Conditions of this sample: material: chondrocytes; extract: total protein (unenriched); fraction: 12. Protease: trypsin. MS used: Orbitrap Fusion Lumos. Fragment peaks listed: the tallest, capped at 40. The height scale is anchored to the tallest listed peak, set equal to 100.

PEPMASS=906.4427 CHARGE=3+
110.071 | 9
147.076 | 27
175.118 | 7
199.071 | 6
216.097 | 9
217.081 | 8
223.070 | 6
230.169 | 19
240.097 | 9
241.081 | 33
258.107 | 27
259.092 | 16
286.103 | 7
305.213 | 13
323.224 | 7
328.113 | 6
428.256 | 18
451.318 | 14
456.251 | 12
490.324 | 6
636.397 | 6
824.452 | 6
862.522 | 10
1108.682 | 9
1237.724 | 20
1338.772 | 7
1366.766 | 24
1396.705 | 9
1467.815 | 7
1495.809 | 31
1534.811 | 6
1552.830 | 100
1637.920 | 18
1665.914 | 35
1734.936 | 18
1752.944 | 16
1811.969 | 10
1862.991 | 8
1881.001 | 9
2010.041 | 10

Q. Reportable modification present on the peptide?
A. Yes, it is modified: a TMTpro tag on the N-terminus and a TMTpro tag on K3.

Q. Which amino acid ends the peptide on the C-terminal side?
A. Residue: glutamine (Q).

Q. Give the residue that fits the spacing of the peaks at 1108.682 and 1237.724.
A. Measured gap 129.042 versus residue mass 129.043: a match to glutamate (E).

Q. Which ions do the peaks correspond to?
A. 147.076 -> y1+, 490.324 -> b3++, 1108.682 -> b4+, 1237.724 -> b5+, 1366.766 -> b6+, 1495.809 -> b7+, 1552.830 -> b8+, 1665.914 -> b9+, 1752.944 -> b10+, 1881.001 -> b11+, 2010.041 -> b12+, 258.107 -> y2-H2O+, 259.092 -> y2-NH3+, 1534.811 -> b8-H2O+, 824.452 -> b9-H2O++, 1734.936 -> b10-H2O+, 1862.991 -> b11-H2O+, 1338.772 -> a6+, 1467.815 -> a7+, 1637.920 -> a9+, 199.071 -> int. ES-H2O, 216.097 -> int. SQ, 217.081 -> int. ES, 305.213 -> cleaved tag

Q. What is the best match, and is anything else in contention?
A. (+304.21)-LEK(+304.21)EEEEGISQESSEEEQ
ID confidence: 99%

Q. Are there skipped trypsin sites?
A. Missed cleavages: 1; C-terminal to K3.

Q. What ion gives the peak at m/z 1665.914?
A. m/z: 1665.914 | Ion: b9+ | Description: the first 9 residues (LEKEEEEGI), charge 1+